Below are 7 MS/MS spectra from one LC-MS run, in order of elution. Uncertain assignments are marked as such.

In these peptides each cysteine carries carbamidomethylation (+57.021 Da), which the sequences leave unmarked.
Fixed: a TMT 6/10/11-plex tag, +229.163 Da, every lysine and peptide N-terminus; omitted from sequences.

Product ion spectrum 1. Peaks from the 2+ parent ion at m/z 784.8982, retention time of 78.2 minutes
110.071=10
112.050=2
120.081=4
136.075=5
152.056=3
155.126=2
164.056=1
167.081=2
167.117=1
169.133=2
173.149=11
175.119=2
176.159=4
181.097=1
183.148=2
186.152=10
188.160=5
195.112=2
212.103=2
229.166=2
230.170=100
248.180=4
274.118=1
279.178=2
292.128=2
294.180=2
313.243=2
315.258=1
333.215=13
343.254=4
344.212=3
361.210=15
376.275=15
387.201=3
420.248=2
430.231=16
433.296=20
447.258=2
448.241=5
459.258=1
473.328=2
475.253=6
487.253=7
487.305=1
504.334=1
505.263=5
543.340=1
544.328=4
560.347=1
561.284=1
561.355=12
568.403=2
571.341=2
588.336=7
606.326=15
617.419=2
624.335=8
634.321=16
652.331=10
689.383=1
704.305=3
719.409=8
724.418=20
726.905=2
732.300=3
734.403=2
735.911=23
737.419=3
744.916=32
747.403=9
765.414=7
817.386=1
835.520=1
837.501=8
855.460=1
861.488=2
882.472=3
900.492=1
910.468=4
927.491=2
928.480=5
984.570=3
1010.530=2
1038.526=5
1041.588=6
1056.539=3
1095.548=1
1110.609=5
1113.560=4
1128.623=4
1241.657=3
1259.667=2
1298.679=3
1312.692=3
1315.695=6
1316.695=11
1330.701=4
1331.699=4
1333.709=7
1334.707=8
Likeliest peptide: MS[Phospho]GFIYQGK
Est. probability: 99%
Chemical formula: C63[13C]8H112N13[15N]2O20PS; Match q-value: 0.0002
Peak identities:
- y1, 376.275
- y2, 433.296
- y3, 561.355
- y4, 724.418
- y5, 837.501
- y6, 984.570
- y7, 1041.588
- b1, 361.210
- b4, 732.300
- y3-H2O, 543.340
- y3-NH3, 544.328
- y8-H3PO4, 1110.609
- b2-H3PO4, 430.231
- b3-H3PO4, 487.253
- b4-H3PO4, 634.321
- b5-H3PO4, 747.403
- b6-H3PO4, 910.468
- b7-H3PO4, 1038.526
- b8-H3PO4, 1095.548
- a1, 333.215
- a4, 704.305
- parent-H3PO4^2+, 735.911
- immonium F, 120.081
- immonium Y, 136.075
- intact tag, 230.170

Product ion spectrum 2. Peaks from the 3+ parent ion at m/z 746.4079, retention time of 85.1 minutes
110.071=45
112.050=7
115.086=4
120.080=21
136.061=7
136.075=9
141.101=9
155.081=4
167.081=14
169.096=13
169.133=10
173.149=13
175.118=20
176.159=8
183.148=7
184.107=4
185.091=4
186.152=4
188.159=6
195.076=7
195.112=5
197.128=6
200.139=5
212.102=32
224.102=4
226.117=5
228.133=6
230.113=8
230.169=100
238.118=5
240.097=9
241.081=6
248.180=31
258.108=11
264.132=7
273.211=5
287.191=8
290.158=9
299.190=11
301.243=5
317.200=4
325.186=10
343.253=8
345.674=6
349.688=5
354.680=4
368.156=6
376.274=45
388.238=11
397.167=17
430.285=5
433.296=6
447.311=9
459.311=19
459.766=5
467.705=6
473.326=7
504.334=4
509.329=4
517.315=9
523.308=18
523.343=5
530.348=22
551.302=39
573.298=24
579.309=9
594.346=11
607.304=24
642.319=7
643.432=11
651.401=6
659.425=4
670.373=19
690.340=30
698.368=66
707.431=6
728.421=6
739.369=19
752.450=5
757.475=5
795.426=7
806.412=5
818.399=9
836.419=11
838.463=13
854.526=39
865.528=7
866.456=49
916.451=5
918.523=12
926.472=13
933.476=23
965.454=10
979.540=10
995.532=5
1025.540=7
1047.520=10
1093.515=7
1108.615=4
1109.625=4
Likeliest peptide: S[Phospho]PLTQEQLIPNLAM[Oxidation]K
Est. probability: 99%
Chemical formula: C90[13C]8H168N21[15N]2O31PS; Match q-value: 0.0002
Peak identities:
- y1, 376.274
- y2, 523.308
- y3, 594.346
- y4, 707.431
- y6, 918.523
- y6^2+, 459.766
- b1, 397.167
- b3, 607.304
- b6, 965.454
- b7, 1093.515
- y2-CH4SO, 459.311
- y3-CH4SO, 530.348
- y4-CH4SO, 643.432
- y5-CH4SO, 757.475
- y6-CH4SO, 854.526
- b3-H3PO4, 509.329
- b4-H2O, 690.340
- b5-H2O, 818.399
- b7-H3PO4, 995.532
- b8-H3PO4, 1108.615
- a3, 579.309
- intact tag, 230.169
- b8-H3PO4 isotope, 1109.625

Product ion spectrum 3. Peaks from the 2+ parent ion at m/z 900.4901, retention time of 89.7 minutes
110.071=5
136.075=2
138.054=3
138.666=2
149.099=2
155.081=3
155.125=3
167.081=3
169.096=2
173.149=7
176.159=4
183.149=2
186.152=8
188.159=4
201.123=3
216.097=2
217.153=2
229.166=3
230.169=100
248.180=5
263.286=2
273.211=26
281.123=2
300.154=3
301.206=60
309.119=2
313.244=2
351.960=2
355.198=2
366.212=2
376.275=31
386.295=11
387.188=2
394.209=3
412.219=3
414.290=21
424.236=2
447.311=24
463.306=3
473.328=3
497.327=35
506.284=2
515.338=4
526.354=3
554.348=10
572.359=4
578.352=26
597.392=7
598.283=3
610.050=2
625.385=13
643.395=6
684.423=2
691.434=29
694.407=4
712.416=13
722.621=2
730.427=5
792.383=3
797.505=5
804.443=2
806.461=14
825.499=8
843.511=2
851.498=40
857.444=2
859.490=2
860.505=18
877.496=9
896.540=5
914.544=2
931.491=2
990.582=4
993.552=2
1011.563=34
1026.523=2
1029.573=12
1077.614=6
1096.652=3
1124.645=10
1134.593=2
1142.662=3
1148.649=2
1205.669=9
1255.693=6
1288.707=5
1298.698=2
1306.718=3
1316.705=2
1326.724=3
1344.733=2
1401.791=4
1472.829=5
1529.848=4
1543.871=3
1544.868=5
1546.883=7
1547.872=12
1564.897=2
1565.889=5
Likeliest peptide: AIT[Phospho]GASLADIMAK
Est. probability: 98%
Chemical formula: C70[13C]8H137N16[15N]2O25PS; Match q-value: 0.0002
Peak identities:
- y1, 376.275
- y2, 447.311
- y3, 578.352
- y4, 691.434
- y5, 806.461
- y6, 877.496
- y7, 990.582
- y8, 1077.614
- y9, 1148.649
- y10, 1205.669
- b1, 301.206
- b2, 414.290
- y6-H2O, 859.490
- y11-H3PO4, 1288.707
- y12-H3PO4, 1401.791
- b3-H3PO4, 497.327
- b4-H3PO4, 554.348
- b5-H3PO4, 625.385
- b6-H3PO4, 712.416
- b6-H2O, 792.383
- b7-H3PO4, 825.499
- b8-H3PO4, 896.540
- b9-H3PO4, 1011.563
- b10-H3PO4, 1124.645
- b11-H3PO4, 1255.693
- b12-H3PO4, 1326.724
- a1, 273.211
- a2, 386.295
- parent-H3PO4^2+, 851.498
- internal SL, 201.123
- internal GAS, 216.097
- internal LAD, 300.154
- internal SLAD, 387.188
- intact tag, 230.169

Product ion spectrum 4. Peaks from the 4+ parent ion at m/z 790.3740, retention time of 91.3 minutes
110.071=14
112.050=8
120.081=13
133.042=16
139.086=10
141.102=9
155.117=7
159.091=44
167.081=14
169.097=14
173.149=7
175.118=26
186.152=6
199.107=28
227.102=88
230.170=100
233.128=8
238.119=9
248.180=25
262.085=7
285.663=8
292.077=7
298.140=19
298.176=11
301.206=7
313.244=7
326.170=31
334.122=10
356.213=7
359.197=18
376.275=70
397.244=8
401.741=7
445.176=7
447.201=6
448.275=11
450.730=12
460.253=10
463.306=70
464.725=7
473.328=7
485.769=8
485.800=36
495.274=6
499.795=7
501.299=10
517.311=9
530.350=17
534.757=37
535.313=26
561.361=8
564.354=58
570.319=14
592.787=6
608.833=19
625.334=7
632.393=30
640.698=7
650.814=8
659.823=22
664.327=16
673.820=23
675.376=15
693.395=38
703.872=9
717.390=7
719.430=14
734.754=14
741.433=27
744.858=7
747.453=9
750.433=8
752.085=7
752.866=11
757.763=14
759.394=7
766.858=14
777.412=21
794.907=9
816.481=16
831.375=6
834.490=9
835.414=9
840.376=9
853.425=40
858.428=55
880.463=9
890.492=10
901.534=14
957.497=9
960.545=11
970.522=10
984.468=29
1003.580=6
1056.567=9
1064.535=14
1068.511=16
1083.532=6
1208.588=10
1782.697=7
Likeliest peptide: RDS[Phospho]FIGTPYWM[Oxidation]APEVVMCETSK
Est. probability: 98%
Chemical formula: C131[13C]8H215N30[15N]2O43PS3; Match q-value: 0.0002
Peak identities:
- y1, 376.275
- y2, 463.306
- y3, 564.354
- y4, 693.395
- y5, 853.425
- y6, 984.468
- y7, 1083.532
- b2, 501.299
- b5^2+, 464.725
- b9^2+, 673.820
- b10^2+, 766.858
- b11^2+, 840.376
- y5-H2O, 835.414
- b3-H3PO4, 570.319
- b3-H3PO4^2+, 285.663
- b4-H3PO4, 717.390
- b4-H3PO4^2+, 359.197
- b7-H2O, 1068.511
- b7-H2O^2+, 534.757
- b11-H2O^2+, 831.375
- internal APE, 298.140
- internal PEV, 326.170
- internal M[Oxidation]APE, 445.176
- internal PYW, 447.201
- immonium F, 120.081
- immonium C(cam), 133.042
- immonium W, 159.091
- intact tag, 230.170

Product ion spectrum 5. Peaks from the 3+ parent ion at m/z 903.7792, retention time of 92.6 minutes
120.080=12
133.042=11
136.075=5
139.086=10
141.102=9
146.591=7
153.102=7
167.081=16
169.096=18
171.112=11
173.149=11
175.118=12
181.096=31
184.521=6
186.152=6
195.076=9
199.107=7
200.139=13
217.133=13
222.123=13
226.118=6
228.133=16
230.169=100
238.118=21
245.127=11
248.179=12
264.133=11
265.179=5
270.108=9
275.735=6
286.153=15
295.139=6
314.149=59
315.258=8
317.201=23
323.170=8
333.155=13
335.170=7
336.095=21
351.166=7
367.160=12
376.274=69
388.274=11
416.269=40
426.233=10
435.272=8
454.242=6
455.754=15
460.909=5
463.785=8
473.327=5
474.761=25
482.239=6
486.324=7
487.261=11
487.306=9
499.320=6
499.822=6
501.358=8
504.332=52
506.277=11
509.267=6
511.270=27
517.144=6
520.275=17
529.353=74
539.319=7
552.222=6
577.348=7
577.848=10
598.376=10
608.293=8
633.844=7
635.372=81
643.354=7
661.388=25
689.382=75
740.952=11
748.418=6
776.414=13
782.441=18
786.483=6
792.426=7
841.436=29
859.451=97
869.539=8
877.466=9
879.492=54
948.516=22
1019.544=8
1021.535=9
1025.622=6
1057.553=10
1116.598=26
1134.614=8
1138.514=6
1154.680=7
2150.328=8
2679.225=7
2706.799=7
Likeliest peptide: SVLCST[Phospho]PTINIPAS[Phospho]PFMQK
Est. probability: 55%
Close rivals: SVLCSTPT[Phospho]INIPAS[Phospho]PFMQK, probability 45%
Peak identities, assuming the first:
- y1, 376.274
- y2, 504.332
- y3, 635.372
- y4, 782.441
- y5, 879.492
- b1, 317.201
- b2, 416.269
- b3, 529.353
- b4, 689.382
- b5, 776.414
- y2-H2O, 486.324
- y2-NH3, 487.306
- y6-H3PO4, 948.516
- y6-H3PO4^2+, 474.761
- y7-H3PO4, 1019.544
- y8-H3PO4, 1116.598
- y17-H2O^2+, 1138.514
- b6-H3PO4, 859.451
- b8-H3PO4, 1057.553
- a2, 388.274
- a3, 501.358
- a4, 661.388
- a5, 748.418
- internal PA-CO, 141.102
- internal PA, 169.096
- internal PT-CO, 171.112
- internal PT-H2O, 181.096
- internal PT, 199.107
- internal IN-CO, 200.139
- internal PF-CO, 217.133
- internal IN, 228.133
- internal PF, 245.127
- internal PAS[Phospho], 336.095
- internal PTIN, 426.233
- internal PTINI, 539.319
- immonium F, 120.080
- immonium C(cam), 133.042
- intact tag, 230.169

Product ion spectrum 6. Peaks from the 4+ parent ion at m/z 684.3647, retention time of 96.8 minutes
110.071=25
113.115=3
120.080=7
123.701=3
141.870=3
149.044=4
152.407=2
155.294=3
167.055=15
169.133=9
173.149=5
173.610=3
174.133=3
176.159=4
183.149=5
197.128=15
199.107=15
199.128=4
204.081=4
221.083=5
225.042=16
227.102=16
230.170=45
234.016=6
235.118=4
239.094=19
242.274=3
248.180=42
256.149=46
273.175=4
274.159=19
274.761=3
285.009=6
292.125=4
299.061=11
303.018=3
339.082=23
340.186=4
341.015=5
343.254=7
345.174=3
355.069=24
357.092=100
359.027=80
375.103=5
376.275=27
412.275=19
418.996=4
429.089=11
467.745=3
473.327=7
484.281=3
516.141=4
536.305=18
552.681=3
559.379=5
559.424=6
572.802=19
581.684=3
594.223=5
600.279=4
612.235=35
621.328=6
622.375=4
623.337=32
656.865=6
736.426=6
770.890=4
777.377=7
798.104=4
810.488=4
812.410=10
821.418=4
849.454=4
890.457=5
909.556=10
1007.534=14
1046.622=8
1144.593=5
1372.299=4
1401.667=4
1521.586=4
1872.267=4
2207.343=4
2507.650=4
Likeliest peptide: LS[Phospho]PTSLVHPVMSTLPELSCK
Est. probability: 95%
Chemical formula: C112[13C]8H203N26[15N]2O37PS2; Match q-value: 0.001
Peak identities:
- y1, 376.275
- y2, 536.305
- y3, 623.337
- y4, 736.426
- b1, 343.254
- b7, 1007.534
- b8, 1144.593
- b8^2+, 572.802
- b9^2+, 621.328
- b2-H3PO4, 412.275
- b5-H2O, 777.377
- b6-H3PO4, 810.488
- b6-H2O, 890.457
- b7-H3PO4, 909.556
- b8-H3PO4, 1046.622
- b12-H2O^2+, 770.890
- b13-H2O^2+, 821.418
- internal LPE, 340.186
- immonium H, 110.071
- intact tag, 230.170

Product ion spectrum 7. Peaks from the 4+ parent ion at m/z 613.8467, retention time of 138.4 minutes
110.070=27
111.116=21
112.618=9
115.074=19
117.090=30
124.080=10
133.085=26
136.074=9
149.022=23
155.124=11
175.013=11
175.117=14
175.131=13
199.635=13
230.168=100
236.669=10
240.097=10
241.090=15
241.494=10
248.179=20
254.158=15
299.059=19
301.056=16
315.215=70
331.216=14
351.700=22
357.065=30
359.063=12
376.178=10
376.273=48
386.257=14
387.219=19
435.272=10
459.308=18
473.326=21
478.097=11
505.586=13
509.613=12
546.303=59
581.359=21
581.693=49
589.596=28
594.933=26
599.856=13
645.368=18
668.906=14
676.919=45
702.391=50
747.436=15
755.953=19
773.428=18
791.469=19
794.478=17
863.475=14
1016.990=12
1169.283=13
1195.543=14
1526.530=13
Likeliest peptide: TSQVGAASAPAKES[Phospho]PRK
Est. probability: 99%
Chemical formula: C94[13C]12H182N26[15N]3O34P
Peak identities:
- y1, 376.273
- y3^2+, 315.215
- b1, 331.216
- b3, 546.303
- b4, 645.368
- b5, 702.391
- b6, 773.428
- y8-H3PO4^2+, 676.919
- y10-H3PO4^2+, 755.953
- y11-H3PO4^2+, 791.469
- b14-H3PO4^2+, 863.475
- intact tag, 230.168

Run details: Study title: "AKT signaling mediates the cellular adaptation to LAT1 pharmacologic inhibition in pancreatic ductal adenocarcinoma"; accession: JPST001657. organism=Homo sapiens. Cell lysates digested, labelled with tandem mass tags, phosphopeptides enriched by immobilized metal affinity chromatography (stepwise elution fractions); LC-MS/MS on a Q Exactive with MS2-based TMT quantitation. Peptides were produced with trypsin as the protease. The mass spectrometer used for acquisition was Q Exactive.